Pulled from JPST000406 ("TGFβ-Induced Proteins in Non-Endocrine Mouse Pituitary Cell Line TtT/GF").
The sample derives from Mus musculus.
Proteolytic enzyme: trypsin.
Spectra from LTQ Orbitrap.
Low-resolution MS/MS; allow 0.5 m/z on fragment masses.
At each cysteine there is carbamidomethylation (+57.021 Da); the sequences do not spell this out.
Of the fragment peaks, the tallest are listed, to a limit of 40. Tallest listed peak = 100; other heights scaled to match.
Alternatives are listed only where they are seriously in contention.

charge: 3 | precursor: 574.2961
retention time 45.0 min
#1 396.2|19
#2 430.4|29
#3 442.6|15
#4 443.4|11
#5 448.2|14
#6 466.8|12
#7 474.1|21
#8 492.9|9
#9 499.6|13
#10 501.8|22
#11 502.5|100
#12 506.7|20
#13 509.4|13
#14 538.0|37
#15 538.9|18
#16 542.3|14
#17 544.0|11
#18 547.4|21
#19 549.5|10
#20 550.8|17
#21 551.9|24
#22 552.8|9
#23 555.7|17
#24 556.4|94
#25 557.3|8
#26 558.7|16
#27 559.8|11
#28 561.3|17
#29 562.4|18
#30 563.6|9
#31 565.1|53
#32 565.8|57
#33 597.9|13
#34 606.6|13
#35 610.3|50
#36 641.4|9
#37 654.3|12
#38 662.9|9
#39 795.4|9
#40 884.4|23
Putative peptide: LCTDHGSQLVTITNR(+6)
Probability correct: 30%
Competing matches: anything else, probability 70%
Measured neutral mass: 1719.866 Da
Annotation:
556.4	b10²⁺
610.3	y5
506.7	b9²⁺
396.2	y3
509.4	y4